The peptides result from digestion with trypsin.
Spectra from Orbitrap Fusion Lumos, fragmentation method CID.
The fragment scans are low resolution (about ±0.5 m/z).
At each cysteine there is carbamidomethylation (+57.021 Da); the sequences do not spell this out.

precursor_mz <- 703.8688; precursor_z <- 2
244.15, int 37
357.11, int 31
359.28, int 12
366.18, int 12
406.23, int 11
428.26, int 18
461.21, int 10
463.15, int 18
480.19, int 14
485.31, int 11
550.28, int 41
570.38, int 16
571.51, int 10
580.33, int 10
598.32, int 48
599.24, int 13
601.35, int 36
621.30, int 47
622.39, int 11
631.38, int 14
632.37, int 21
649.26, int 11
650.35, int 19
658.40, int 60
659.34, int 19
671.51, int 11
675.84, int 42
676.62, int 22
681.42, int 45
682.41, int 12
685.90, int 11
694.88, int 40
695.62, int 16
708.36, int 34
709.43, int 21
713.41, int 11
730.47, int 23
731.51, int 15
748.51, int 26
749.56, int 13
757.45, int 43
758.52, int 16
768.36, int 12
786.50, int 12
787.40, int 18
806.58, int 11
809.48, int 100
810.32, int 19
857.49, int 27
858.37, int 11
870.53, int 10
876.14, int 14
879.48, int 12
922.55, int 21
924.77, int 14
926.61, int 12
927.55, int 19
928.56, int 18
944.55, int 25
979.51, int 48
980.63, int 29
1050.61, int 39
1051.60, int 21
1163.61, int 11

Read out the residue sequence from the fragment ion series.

The precursor ion at m/z 703.8688 carries charge 2+, so its neutral mass is 1405.723 Da.

y series (read from the C-terminus; start 19.018, water plus a proton):
y? 406.23: +387.21 = residues left unassigned
y? 463.15: +56.92 = G
y? 550.28: +87.13 = S
y? 621.30: +71.02 = A
y? 708.36: +87.06 = S
y? 809.48: +101.12 = T
y? 922.55: +113.07 = L/I
y? 979.51: +56.96 = G
y? 1050.61: +71.10 = A
y? 1163.61: +113.00 = L/I
Remainder from the last y ion to MH+: 243.12 = a mass that would fit D + K/Q, or E + N, or G + W, or R + S

Beginning at a proton (1.007), read the b ions from the N-terminus:
b2 244.15: +243.14 = a mass that would fit D + K/Q, or E + N, or G + W, or R + S
b3 357.11: +112.96 = L/I
b4 428.26: +71.15 = A
b5 485.31: +57.05 = G
b6 598.32: +113.01 = L/I
b8 786.50: +188.18 = a mass that would fit G + M, or S + T
b9 857.49: +70.99 = A
b10 944.55: +87.06 = S

That gives <243.14>LAGLTSASG<387.21>; these steps do not settle the rest. Leu and Ile weigh the same, so both are written L.

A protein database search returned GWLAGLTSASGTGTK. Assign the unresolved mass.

GW weighs 243.101, for the gap of 243.14.
TGTK weighs 387.212, for the gap of 387.21.
The whole peptide comes to 1405.720 Da, against 1405.723 measured.

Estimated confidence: 0.99
Matched peaks: 809.48 is y9; 979.51 is y11; 598.32 is b6; 621.30 is y7; 681.42 is b7-H2O; 675.84 is y14²⁺; 550.28 is y6; 694.88 is prec-H2O²⁺; 1050.61 is y12; 244.15 is b2; 708.36 is y8; 357.11 is b3; 980.63 is y11 13C; 857.49 is b9; 944.55 is b10; 922.55 is y10; 1051.60 is y12 13C; 810.32 is y9 13C; 463.15 is y5; 428.26 is b4; 570.38 is a6; 599.24 is b6 13C; 768.36 is b8-H2O; 786.50 is b8; 682.41 is b7-H2O 13C; 485.31 is b5; 1163.61 is y13; 858.37 is b9 13C; 622.39 is y7 13C; 406.23 is y4; 580.33 is b6-H2O